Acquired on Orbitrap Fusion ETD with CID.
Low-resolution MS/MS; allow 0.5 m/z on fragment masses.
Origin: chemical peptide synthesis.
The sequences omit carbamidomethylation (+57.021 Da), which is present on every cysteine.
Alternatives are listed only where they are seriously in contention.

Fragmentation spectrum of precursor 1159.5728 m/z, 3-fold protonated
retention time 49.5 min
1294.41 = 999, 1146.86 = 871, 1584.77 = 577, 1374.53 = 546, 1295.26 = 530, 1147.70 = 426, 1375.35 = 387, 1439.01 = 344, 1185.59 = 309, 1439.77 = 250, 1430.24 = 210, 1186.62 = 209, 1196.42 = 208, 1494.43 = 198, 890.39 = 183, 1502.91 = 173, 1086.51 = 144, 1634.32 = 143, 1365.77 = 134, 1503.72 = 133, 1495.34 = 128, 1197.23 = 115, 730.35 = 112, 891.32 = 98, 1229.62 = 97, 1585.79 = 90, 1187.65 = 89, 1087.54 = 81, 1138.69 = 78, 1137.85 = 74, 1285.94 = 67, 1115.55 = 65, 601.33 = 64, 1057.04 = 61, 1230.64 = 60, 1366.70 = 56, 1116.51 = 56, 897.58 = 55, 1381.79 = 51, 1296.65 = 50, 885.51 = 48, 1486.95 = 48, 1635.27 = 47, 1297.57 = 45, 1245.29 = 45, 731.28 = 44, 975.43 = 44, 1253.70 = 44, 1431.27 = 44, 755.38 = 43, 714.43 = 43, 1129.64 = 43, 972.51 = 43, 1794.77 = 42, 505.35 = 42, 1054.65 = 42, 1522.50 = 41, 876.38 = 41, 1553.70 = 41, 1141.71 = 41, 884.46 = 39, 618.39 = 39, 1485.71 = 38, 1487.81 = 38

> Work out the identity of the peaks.
505.35 y4
618.39 y5
730.35 b6
731.28 b6 iso1
755.38 y6
890.39 b7
891.32 b7 iso1
897.58 y14(2+)
1054.65 y17(2+)
1086.51 b9
1087.54 b9 iso1
1115.55 y9
1116.51 y9 iso1
1146.86 y19(2+)
1185.59 b10
1186.62 b10 iso1
1196.42 y20(2+)
1229.62 y10
1230.64 y10 iso1
1294.41 y22(2+)
1374.53 y23(2+)
1430.24 b24(2+)
1439.01 y24(2+)
1485.71 y12-NH3
1486.95 b25(2+)
1502.91 y25(2+)
1522.50 b26(2+)
1584.77 b14
1585.79 b14 iso1

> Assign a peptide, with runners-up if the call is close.
PIVYQECPVVPSSQVYQCINSCLHLATWK [90%]

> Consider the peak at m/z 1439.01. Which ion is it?
The signal at m/z 1439.01 corresponds to y24(2+), namely the last 24 residues (ECPVVPSSQVYQCINSCLHLATWK), charge 2+.

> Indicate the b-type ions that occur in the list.
b6, b7, b9, b10, b14, b24, b25 and b26.